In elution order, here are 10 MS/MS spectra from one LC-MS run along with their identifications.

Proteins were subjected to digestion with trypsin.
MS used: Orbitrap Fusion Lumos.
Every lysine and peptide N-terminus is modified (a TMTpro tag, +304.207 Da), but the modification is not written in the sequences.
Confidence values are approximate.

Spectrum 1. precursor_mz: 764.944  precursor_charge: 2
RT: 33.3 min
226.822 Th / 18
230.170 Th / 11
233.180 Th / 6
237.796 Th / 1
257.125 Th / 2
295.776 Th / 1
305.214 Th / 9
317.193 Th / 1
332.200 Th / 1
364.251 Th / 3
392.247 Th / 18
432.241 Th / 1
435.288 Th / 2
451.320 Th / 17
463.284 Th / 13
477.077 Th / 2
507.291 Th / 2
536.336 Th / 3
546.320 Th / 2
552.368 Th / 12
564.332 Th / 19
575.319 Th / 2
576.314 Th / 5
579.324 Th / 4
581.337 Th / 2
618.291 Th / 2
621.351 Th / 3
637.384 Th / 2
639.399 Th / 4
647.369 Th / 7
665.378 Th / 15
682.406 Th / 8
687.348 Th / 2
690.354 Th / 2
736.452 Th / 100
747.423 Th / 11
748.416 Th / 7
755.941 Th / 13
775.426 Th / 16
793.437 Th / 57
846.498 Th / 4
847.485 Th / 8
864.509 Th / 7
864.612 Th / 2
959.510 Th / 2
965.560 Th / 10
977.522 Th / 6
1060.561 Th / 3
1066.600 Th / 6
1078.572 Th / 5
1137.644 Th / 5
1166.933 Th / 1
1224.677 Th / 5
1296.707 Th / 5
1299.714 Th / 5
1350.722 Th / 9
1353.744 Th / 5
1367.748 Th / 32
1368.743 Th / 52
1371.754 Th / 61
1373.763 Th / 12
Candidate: SATTQPSTK (confidence 99%)
Modified residues: only the fixed ones; Formula: C53[13C]14H115N13[15N]4O22; Share of listed intensity explained: 56%; Neutral mass: 1527.873 Da
Explained peaks:
305.214  whole tag
364.251  a1
392.247  b1
435.288  a2
451.320  y1
463.284  b2
536.336  a3
546.320  b3-H2O
552.368  y2
564.332  b3
637.384  a4
639.399  y3
647.369  b4-H2O
665.378  b4
736.452  y4
755.941  precursor-H2O²⁺
775.426  b5-H2O
793.437  b5
846.498  y5-H2O
847.485  y5-NH3
864.509  y5
959.510  b7-H2O
965.560  y6
977.522  b7
1060.561  b8-H2O
1066.600  y7
1078.572  b8
1137.644  y8

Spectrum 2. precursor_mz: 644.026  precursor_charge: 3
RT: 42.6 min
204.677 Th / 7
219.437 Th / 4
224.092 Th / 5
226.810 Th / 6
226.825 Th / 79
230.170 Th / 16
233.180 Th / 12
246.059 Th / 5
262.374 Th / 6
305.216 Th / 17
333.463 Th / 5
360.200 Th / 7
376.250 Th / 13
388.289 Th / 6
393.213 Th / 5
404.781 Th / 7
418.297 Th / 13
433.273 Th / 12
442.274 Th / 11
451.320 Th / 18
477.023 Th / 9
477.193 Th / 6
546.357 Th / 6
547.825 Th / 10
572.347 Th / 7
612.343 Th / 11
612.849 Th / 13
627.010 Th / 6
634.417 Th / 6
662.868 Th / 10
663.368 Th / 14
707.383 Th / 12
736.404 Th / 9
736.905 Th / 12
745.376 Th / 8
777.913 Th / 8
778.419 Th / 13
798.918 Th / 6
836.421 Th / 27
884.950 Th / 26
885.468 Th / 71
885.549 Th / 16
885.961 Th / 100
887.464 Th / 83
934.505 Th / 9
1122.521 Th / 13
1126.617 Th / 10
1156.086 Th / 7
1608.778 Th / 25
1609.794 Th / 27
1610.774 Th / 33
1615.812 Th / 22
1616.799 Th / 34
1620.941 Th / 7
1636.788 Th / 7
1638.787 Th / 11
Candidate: AKGGGDETFVQGR (confidence 90%)
Modified residues: only the fixed ones; Formula: C71[13C]14H138N20[15N]4O26; Share of listed intensity explained: 21%; Neutral mass: 1929.056 Da
Explained peaks:
305.216  whole tag
360.200  y3
376.250  b1
404.781  b2²⁺
547.825  b6²⁺
612.343  b7²⁺
612.849  b7²⁺ 13C
662.868  b8²⁺
663.368  b8²⁺ 13C
707.383  y6
736.404  b9²⁺
736.905  b9²⁺ 13C
777.913  y12²⁺
778.419  y12²⁺ 13C
836.421  y7
1122.521  y11

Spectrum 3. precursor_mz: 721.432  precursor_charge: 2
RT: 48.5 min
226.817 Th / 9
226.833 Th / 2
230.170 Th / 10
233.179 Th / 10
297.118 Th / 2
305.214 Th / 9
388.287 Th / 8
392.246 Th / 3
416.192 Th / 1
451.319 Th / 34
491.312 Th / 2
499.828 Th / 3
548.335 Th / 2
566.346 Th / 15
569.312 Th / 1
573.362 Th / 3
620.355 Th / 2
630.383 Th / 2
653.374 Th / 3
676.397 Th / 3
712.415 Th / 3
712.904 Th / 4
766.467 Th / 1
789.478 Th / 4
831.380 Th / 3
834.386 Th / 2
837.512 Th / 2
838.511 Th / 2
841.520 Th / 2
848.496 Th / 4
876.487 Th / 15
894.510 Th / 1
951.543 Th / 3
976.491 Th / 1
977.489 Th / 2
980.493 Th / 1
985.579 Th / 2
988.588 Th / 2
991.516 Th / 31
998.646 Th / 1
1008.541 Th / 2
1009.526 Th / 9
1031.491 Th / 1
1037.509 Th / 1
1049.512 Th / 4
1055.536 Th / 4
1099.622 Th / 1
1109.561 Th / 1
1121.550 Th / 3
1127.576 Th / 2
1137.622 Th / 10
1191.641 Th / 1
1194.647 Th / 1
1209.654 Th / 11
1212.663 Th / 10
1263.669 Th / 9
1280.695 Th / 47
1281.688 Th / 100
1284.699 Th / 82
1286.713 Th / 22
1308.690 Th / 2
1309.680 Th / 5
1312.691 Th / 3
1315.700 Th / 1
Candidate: SVGGAISDK (confidence 90%)
Modified residues: only the fixed ones; Formula: C50[13C]14H110N12[15N]4O20; Share of listed intensity explained: 17%; Neutral mass: 1440.849 Da
Explained peaks:
305.214  whole tag
392.246  b1
451.319  y1
491.312  b2
548.335  b3
566.346  y2
653.374  y3
676.397  b5
712.415  precursor-H2O²⁺
712.904  precursor-NH3²⁺
766.467  y4
789.478  b6
837.512  y5
894.510  y6
951.543  y7

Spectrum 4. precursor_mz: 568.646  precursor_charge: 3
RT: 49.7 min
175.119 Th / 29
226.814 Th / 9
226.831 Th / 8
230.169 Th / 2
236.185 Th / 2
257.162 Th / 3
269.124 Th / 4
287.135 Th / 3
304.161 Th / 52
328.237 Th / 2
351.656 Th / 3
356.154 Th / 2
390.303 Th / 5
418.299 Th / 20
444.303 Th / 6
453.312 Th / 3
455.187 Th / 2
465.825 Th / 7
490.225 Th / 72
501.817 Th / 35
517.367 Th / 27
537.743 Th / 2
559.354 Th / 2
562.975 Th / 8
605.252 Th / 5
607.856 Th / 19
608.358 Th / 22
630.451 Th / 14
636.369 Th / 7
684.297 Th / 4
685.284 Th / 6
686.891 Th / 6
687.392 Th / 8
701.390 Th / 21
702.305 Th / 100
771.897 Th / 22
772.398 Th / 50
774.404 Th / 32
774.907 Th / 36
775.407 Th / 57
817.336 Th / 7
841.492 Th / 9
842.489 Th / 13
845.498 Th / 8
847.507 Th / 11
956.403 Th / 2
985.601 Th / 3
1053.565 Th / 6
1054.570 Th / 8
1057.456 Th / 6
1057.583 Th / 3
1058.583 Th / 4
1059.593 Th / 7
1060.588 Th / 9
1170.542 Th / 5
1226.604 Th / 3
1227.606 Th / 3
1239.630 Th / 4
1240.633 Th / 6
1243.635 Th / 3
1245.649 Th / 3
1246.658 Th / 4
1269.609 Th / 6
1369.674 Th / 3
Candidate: IVLTRDPDGEER (confidence 99%)
Modified residues: only the fixed ones; Formula: C66[13C]7H123N19[15N]2O25; Share of listed intensity explained: 55%; Neutral mass: 1702.916 Da
Explained peaks:
175.119  y1
287.135  y2-NH3
304.161  y2
351.656  y6²⁺
390.303  a1
418.299  b1
444.303  b5²⁺
490.225  y4
501.817  b6²⁺
517.367  b2
537.743  y9²⁺
562.975  precursor-NH3³⁺
605.252  y5
607.856  b8²⁺
608.358  b8²⁺ 13C
630.451  b3
636.369  b9²⁺
684.297  y6-H2O
685.284  y6-NH3
702.305  y6
817.336  y7
956.403  y8-NH3
985.601  b6-NH3
1057.456  y9-NH3
1170.542  y10-NH3
1269.609  y11-NH3

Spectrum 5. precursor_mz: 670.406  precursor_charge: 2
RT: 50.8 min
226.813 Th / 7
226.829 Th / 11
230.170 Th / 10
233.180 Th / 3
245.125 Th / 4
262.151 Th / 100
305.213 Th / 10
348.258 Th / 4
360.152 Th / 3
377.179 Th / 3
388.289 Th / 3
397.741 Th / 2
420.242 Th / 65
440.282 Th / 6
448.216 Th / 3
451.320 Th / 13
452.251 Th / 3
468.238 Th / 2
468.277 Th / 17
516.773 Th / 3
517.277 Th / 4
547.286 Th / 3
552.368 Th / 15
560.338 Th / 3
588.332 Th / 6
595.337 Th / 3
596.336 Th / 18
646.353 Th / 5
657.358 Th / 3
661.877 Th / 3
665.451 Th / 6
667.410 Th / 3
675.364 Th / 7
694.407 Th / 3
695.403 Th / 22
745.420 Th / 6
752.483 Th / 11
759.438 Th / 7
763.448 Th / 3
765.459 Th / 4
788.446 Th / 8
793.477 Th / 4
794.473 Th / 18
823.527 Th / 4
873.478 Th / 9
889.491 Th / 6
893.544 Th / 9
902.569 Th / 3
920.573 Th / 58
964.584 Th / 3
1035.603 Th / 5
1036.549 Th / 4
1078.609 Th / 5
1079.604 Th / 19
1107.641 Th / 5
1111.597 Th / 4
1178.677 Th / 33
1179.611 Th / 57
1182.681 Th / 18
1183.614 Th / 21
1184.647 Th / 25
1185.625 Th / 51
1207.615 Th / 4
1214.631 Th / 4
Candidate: DPASLTK (confidence 99%)
Modified residues: only the fixed ones; Formula: C47[13C]14H104N10[15N]4O18; Share of listed intensity explained: 28%; Neutral mass: 1338.797 Da
Explained peaks:
305.213  whole tag
420.242  b1
451.320  y1
552.368  y2
560.338  a3
588.332  b3
657.358  b4-H2O
665.451  y3
675.364  b4
752.483  y4
788.446  b5
823.527  y5
889.491  b6
902.569  y6-H2O
920.573  y6

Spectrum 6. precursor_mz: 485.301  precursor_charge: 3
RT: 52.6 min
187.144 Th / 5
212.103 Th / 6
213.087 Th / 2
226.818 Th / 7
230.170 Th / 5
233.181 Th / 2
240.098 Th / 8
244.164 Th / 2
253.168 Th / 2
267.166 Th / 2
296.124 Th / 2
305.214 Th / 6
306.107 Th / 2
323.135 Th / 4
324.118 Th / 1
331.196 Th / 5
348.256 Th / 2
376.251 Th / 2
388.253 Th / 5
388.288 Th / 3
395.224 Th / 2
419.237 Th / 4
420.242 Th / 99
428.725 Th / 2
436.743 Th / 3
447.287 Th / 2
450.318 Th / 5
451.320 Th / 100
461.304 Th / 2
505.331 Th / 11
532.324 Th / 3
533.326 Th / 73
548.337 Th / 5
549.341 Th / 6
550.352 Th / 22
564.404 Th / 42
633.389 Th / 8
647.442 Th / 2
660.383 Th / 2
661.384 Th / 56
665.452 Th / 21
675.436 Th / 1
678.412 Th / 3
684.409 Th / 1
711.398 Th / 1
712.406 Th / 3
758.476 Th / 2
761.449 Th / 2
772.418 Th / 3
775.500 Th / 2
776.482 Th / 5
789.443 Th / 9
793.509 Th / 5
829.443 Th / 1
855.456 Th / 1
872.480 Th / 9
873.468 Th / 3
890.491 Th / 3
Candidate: DIQQTIK (confidence 99%)
Modified residues: only the fixed ones; Formula: C52[13C]14H114N12[15N]4O19; Share of listed intensity explained: 77%; Neutral mass: 1452.881 Da
Explained peaks:
305.214  whole tag
388.253  y4-H2O²⁺
420.242  b1
451.320  y1
505.331  a2
533.326  b2
564.404  y2
633.389  a3
647.442  y3-H2O
661.384  b3
665.452  y3
761.449  a4
772.418  b4-NH3
775.500  y4-H2O
776.482  y4-NH3
789.443  b4
793.509  y4
872.480  b5-H2O
873.468  b5-NH3
890.491  b5

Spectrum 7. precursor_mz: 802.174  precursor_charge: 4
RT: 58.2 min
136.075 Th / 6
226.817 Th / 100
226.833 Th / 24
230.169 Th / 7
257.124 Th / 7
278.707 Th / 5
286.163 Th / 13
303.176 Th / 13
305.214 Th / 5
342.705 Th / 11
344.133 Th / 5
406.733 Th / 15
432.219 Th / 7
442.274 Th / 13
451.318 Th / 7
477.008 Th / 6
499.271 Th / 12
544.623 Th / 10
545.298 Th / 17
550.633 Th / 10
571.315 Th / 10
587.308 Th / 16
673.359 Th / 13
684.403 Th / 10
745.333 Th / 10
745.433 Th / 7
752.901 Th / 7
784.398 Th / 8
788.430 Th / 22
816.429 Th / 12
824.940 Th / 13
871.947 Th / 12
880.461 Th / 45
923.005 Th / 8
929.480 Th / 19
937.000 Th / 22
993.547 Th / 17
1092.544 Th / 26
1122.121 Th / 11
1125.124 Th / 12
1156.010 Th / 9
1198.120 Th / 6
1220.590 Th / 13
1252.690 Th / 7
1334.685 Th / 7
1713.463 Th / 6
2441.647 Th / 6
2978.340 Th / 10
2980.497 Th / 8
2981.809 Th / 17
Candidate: HELQGQIAAHNQQIIQYQQQIEQR (confidence 99%)
Modified residues: only the fixed ones; Formula: C132[13C]7H222N42[15N]2O43; Share of listed intensity explained: 52%; Neutral mass: 3204.667 Da
Explained peaks:
136.075  imm Y
257.124  QQ internal
286.163  b2²⁺
303.176  y2
305.214  whole tag
342.705  b3²⁺
406.733  b4²⁺
432.219  y3
442.274  b1
499.271  b6²⁺
544.623  b12³⁺
545.298  y4
571.315  b2
587.308  b13³⁺
673.359  y5
684.403  b3
784.398  y6-NH3
816.429  b12²⁺
871.947  b13-NH3²⁺
880.461  b13²⁺
929.480  y7
937.000  b14²⁺
993.547  b15²⁺
1092.544  y8
1220.590  y9
1252.690  b9

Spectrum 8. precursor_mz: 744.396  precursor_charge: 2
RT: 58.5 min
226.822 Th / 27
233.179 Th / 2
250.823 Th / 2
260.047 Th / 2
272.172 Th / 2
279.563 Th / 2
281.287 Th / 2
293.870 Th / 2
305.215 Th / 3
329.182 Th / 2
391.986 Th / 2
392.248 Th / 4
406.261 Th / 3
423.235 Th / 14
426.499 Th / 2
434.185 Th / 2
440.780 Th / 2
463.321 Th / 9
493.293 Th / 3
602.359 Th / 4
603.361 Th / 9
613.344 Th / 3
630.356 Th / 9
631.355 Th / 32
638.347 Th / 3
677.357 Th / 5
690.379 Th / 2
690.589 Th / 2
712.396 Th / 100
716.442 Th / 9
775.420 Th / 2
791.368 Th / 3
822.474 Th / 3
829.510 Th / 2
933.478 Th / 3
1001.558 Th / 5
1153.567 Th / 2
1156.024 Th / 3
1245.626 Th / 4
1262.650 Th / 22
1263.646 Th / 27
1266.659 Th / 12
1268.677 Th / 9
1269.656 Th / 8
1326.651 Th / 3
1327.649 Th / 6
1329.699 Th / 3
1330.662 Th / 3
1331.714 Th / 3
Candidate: SVM(ox)LAAGDTFR (confidence 90%)
Modified residues: oxidation on M3; Formula: C58[13C]7H107N15[15N]2O20S; Share of listed intensity explained: 38%; Neutral mass: 1486.777 Da
Explained peaks:
305.215  whole tag
392.248  b1
423.235  y3
463.321  a2
638.347  b3
712.396  precursor-CH4SO²⁺
822.474  b5
829.510  b6-CH4SO
933.478  y9-CH4SO
1001.558  b8-CH4SO

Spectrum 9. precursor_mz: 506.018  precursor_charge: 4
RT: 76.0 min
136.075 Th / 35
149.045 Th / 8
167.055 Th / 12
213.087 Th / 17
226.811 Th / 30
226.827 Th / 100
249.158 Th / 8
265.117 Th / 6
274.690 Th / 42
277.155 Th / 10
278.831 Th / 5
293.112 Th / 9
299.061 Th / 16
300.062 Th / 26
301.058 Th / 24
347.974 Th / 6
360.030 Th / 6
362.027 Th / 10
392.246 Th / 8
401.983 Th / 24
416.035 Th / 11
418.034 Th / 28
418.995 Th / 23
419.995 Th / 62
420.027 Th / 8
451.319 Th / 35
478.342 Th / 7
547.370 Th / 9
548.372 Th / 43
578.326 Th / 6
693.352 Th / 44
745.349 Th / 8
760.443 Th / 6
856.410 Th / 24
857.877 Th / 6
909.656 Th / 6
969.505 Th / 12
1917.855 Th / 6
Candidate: SWDYLYEPDPK (confidence 99%)
Modified residues: only the fixed ones; Formula: C83[13C]14H139N15[15N]4O27; Share of listed intensity explained: 33%; Neutral mass: 2020.043 Da
Explained peaks:
136.075  imm Y
274.690  y2²⁺
392.246  b1
451.319  y1
548.372  y2
578.326  b2
693.352  b3
856.410  b4
969.505  b5

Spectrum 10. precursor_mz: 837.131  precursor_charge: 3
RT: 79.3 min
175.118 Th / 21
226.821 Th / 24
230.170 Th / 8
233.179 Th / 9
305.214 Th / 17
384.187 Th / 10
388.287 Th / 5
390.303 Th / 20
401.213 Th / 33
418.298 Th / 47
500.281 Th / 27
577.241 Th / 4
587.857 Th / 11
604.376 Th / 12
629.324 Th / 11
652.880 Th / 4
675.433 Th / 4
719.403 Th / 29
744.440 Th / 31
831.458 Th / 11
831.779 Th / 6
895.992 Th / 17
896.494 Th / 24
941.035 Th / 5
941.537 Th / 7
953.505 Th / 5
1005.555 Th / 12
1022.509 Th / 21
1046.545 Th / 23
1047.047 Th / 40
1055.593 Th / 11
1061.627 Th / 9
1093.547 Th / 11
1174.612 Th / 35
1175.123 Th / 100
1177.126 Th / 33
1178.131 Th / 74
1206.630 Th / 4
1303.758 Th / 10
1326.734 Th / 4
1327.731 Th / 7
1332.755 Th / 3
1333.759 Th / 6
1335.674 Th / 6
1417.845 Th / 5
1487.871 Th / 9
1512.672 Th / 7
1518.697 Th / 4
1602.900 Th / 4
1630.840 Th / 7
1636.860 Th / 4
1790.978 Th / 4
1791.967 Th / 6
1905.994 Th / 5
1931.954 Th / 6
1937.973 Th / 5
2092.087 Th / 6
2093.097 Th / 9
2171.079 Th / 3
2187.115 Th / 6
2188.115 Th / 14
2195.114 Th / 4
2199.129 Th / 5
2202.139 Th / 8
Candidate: IWDSTDALELKEVPER (confidence 99%)
Modified residues: only the fixed ones; Formula: C100[13C]14H183N23[15N]4O35; Share of listed intensity explained: 56%; Neutral mass: 2508.371 Da
Explained peaks:
175.118  y1
305.214  whole tag
384.187  y3-NH3
390.303  a1
401.213  y3
418.298  b1
500.281  y4
587.857  y7²⁺
604.376  b2
629.324  y5
675.433  ELK internal
719.403  b3
744.440  y10²⁺
831.458  precursor-NH3³⁺
895.992  y13²⁺
896.494  y13²⁺ 13C
941.035  b11²⁺
941.537  b11²⁺ 13C
953.505  y14²⁺
1005.555  b12²⁺
1022.509  b6
1046.545  y15²⁺
1047.047  y15²⁺ 13C
1061.627  y6
1093.547  b7
1206.630  b8
1303.758  y8
1335.674  b9
1487.871  y10
1602.900  y11
1790.978  y13
1791.967  y13 13C
1905.994  y14
2092.087  y15
2093.097  y15 13C